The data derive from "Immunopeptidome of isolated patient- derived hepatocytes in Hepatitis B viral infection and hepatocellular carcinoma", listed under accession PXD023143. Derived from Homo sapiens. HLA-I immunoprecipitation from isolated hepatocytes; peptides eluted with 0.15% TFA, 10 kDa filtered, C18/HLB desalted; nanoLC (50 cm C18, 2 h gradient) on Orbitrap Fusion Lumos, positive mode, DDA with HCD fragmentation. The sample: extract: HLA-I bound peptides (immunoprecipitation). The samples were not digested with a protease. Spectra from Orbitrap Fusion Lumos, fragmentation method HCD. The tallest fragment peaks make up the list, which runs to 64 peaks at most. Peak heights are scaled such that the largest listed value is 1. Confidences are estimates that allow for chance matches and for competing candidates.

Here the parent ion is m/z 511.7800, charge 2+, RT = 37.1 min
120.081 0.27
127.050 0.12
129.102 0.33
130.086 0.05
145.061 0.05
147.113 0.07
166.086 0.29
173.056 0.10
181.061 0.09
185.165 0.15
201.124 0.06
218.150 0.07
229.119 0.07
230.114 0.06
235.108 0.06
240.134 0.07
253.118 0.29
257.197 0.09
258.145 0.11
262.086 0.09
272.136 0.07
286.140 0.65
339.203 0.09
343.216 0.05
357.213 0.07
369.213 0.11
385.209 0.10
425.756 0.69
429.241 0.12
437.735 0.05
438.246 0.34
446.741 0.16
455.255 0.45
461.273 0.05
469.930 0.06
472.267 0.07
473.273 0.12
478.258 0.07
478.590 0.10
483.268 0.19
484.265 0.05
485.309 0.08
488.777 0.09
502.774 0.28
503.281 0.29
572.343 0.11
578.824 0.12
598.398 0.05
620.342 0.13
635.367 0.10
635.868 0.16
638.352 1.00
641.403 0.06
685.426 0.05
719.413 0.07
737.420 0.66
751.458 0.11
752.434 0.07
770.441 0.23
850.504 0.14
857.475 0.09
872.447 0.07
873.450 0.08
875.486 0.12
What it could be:
* GDLVKKESF, high, 99%
PTMs: none; Calculated monoisotopic mass: 1021.5444 Da; Matched intensity: 61%; Backbone bonds with an ion: 7 of 8; Protein match: Rho GTPase-activating protein 17 (ARHGAP17, Q68EM7); Protein's organism: Homo sapiens; Neutral mass: 1021.545 Da; Order not fixed by the main ion series: none
Explained peaks:
mz,ion
120.081,imm(F)
145.061,a2
166.086,y1
173.056,b2
201.124,internal-DL-28
229.119,internal-DL
235.108,y2-18
253.118,y2
257.197,internal-KK
258.145,a3
286.140,b3
357.213,a4
369.213,y6^2
385.209,b4
425.756,y7^2
429.241,b8^2
473.273,internal-KKES
483.268,y8^2
485.309,internal-VKKE
502.774,precursor-18^2
620.342,y5-18
638.352,y5
641.403,b6
719.413,y6-18
737.420,y6
752.434,b7-18
770.441,b7
850.504,y7
857.475,b8